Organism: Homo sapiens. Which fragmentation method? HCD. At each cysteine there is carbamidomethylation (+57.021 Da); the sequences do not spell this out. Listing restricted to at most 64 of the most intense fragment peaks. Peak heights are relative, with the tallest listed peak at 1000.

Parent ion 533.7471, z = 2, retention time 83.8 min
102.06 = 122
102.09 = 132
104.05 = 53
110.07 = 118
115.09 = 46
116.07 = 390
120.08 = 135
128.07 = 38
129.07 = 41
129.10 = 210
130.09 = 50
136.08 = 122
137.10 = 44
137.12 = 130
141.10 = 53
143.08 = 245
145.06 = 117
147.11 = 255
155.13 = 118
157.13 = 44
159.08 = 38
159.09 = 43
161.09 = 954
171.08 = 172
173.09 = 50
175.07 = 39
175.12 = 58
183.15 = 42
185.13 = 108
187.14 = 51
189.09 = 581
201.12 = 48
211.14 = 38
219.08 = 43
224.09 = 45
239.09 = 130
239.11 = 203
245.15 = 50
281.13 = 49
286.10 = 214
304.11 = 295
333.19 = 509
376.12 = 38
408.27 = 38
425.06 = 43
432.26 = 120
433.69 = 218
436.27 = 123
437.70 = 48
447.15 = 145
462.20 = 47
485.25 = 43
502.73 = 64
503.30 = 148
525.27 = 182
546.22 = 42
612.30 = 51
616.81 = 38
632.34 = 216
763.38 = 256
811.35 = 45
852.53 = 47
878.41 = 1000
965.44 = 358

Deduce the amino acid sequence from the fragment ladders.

The 2+ precursor at m/z 533.7471 corresponds to a neutral mass of 1065.480 Da.

The y ions, taken from the C-terminus, build up from water plus a proton (19.018):
y1 147.11: +128.09 = K
y2 333.19: +186.08 = W
y3 432.26: +99.07 = V
y4 503.30: +71.04 = A
y5 632.34: +129.04 = E
y6 763.38: +131.04 = M
y7 878.41: +115.03 = D
y8 965.44: +87.03 = S
Gap from the last y ion to MH+: 101.05 = T

b series, read from the N-terminus, starting from a proton (1.007):
b2 189.09: +188.08 = a gap that may be S + T (this step gives no order)
b3 304.11: +115.02 = D

Result: TSDMEAVWK, 1065.480 Da (calculated).

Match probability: 99%
Identified fragments: 102.06 -> Imm-E, 104.05 -> Imm-M, 129.10 -> y_1-H2O, 130.09 -> y_1-NH3, 147.11 -> y_1, 159.09 -> Imm-W, 161.09 -> a_2, 171.08 -> b_2-H2O, 189.09 -> b_2, 286.10 -> b_3-H2O, 304.11 -> b_3, 333.19 -> y_2, 376.12 -> int DME, 432.26 -> y_3, 447.15 -> int DMEA, 503.30 -> y_4, 632.34 -> y_5, 763.38 -> y_6, 878.41 -> y_7, 965.44 -> y_8